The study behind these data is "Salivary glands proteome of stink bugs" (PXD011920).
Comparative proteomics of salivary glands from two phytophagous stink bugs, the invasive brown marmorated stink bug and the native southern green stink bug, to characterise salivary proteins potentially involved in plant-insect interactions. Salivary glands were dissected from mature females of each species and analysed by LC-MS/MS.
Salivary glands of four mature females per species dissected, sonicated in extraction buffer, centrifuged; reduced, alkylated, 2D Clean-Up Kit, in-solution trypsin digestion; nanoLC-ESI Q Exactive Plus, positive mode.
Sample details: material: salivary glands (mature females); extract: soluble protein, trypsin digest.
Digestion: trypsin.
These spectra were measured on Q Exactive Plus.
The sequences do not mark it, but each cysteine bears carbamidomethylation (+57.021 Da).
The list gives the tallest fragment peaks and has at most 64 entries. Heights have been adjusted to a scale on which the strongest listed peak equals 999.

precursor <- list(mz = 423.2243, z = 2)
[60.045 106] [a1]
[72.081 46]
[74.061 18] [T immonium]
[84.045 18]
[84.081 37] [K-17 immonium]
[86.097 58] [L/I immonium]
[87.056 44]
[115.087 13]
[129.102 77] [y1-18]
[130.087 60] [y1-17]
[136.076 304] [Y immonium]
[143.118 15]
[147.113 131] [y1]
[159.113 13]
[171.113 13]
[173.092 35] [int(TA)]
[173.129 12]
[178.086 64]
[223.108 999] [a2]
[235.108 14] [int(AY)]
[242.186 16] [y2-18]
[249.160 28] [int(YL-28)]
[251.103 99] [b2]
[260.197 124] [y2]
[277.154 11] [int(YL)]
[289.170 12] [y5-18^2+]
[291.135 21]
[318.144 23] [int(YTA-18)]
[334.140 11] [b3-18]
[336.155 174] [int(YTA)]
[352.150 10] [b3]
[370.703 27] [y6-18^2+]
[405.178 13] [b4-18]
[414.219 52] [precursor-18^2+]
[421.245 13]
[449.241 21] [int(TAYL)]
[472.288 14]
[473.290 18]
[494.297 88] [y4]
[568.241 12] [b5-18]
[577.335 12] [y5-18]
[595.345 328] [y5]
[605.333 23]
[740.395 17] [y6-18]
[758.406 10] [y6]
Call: SYTAYLK [98%]
Elemental formula: C40H60N8O12; Measured neutral mass: 844.434 Da